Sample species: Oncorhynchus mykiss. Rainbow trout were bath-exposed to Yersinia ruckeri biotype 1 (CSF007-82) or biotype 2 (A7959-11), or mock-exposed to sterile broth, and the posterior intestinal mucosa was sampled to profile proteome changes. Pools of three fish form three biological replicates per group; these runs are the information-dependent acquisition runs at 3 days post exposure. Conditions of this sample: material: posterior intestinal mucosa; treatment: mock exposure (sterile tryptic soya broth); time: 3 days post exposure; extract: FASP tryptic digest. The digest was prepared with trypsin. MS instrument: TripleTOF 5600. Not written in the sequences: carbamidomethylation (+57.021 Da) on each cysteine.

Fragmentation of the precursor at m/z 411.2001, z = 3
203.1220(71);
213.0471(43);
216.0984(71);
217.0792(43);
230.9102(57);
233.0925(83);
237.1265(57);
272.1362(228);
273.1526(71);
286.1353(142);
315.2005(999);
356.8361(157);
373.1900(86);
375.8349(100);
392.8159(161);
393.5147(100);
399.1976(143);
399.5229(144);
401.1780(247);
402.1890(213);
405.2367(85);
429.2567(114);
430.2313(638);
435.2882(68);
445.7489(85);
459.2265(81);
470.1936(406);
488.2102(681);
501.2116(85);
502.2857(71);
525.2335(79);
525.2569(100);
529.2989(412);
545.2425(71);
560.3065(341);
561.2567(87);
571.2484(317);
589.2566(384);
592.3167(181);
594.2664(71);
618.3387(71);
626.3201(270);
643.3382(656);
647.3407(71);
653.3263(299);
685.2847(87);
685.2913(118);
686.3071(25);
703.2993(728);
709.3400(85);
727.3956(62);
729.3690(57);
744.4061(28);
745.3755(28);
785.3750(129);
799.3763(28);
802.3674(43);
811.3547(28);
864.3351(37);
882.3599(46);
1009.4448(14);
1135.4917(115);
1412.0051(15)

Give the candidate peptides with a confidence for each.
1. RDESTNVDPAK, 99%

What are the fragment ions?
216.0984 -> int TN, 272.1362 -> b2+, 315.2005 -> y3+, 401.1780 -> b3+, 430.2313 -> y4+, 470.1936 -> b4-H2O+, 488.2102 -> b4+, 529.2989 -> y5+, 571.2484 -> b5-H2O+, 589.2566 -> b5+, 626.3201 -> y6-NH3+, 643.3382 -> y6+, 685.2913 -> b6-H2O+, 703.2993 -> b6+, 802.3674 -> b7+

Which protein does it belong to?
Annexin (GSONMT00063397001, A0A060X739), residues 198 to 208; the same sequence is also encoded elsewhere (other genes: 2).